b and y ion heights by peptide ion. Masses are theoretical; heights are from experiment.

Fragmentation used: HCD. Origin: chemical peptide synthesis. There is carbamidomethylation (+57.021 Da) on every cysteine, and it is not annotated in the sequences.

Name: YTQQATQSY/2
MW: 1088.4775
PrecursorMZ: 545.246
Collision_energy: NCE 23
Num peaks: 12
182.081 100 y1
265.118 9 b2
269.113 96 y2
393.177 5 b3
397.172 22 y3
498.219 35 y4
521.235 19 b4
569.257 9 y5
592.273 43 b5
693.320 18 b6
697.315 6 y6
821.379 35 b7

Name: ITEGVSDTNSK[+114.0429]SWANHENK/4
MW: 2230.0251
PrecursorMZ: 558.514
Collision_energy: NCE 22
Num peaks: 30
147.113 4 y1
215.139 60 b2
261.156 8 y2
344.182 3 b3
390.198 3 y3
401.203 3 b4
438.878 3 y10(3+)
476.892 5 y11(3+)
493.228 6 y8(2+)
500.271 4 b5
510.575 17 y12(3+)
527.257 3 y4
548.917 3 y13(3+)
577.928 28 y14(3+)
610.950 11 y15(3+)
614.297 6 y9(2+)
629.958 46 y16(3+)
641.300 5 y5
672.972 77 y17(3+)
695.647 4 b18(3+)
702.330 5 b7
706.654 100 y18(3+)
712.337 6 y6
714.834 20 y11(2+)
760.355 3 b13(2+)
765.358 16 y12(2+)
822.872 14 y13(2+)
866.388 93 y14(2+)
915.922 12 y15(2+)
944.433 56 y16(2+)

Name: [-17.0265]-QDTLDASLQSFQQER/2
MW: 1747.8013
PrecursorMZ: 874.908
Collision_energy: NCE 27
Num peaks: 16
175.119 20 y1
304.162 21 y2
328.114 11 b3
432.220 26 y3
441.198 56 b4
556.225 91 b5
560.279 32 y4
627.262 55 b6
707.347 33 y5
714.294 22 b7
794.379 99 y6
922.438 100 y7
1035.522 58 y8
1122.554 97 y9
1193.591 33 y10
1308.618 34 y11

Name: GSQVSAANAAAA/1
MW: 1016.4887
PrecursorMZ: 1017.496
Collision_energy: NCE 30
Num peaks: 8
273.119 57 b3
372.188 39 b4
459.220 15 b5
530.257 20 b6
601.294 52 b7
715.337 18 b8
786.374 100 b9
857.411 24 b10

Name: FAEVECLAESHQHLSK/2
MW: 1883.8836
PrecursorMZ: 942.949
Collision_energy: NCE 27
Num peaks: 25
219.113 31 b2
234.145 26 y2
347.229 32 y3
348.155 81 b3
447.224 19 b4
484.288 42 y4
576.266 23 b5
719.841 39 y12(2+)
769.375 33 y13(2+)
769.838 66 b13(2+)
826.380 42 b14(2+)
833.896 46 y14(2+)
836.437 50 y7
849.381 24 b7
869.415 27 y15(2+)
869.896 58 b15(2+)
920.418 31 b8
965.480 57 y8
1036.517 100 y9
1149.601 52 y10
1309.632 71 y11
1401.610 22 b12
1438.674 59 y12
1537.743 19 y13
1538.669 51 b13

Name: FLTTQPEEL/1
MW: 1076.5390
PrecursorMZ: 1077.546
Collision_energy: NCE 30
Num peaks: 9
132.102 3 y1
261.160 28 b2
362.207 20 b3
390.187 5 y3
463.255 7 b4
487.240 100 y4
591.314 11 b5
615.298 4 y5
946.452 4 b8

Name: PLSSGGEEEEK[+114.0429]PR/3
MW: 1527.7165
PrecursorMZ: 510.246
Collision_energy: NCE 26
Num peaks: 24
175.119 5 y1
211.144 26 b2
257.658 7 y3(2+)
272.172 77 y2
298.176 7 b3
322.180 8 y4(2+)
385.208 5 b4
386.701 10 y5(2+)
451.222 13 y6(2+)
499.251 13 b6
514.310 48 y3
544.254 5 y8(2+)
572.765 17 y9(2+)
616.281 20 y10(2+)
628.294 49 b7
629.283 25 b11(2+)
643.352 72 y4
659.797 100 y11(2+)
716.339 25 y12(2+)
757.336 32 b8
772.395 41 y5
886.379 19 b9
901.437 17 y6
1015.421 6 b10